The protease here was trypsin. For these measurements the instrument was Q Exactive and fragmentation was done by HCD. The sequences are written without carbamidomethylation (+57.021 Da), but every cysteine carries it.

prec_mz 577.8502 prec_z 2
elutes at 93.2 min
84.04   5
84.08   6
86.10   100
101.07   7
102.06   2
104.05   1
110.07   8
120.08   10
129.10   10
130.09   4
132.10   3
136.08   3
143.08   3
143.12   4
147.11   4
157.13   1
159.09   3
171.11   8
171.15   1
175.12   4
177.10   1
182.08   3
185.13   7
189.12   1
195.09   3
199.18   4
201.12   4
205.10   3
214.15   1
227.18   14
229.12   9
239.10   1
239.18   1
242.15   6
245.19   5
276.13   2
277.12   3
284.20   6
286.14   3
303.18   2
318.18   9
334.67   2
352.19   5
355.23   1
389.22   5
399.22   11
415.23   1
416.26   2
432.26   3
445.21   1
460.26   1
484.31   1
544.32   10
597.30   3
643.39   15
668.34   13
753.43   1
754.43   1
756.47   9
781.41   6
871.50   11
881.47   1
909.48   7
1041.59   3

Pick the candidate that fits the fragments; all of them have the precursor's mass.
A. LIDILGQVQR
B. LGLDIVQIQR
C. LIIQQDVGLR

Chosen: B (LGLDIVQIQR).

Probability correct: 99%
Peak labels: immonium L/I 86.10, y(5) 643.39, y(7) 871.50, b(4) 399.22, y(4) 544.32, internal LD 229.12, y(6) 756.47, b(2) 171.11, immonium Q 101.07, b(3) 284.20, internal QI 242.15, immonium Q-NH3 84.04, internal LD-CO 201.12, y(1) 175.12, a(2) 143.12, y(9) 1041.59, internal GLD 286.14, y(2) 303.18, y(3) 416.26, internal QI-CO 214.15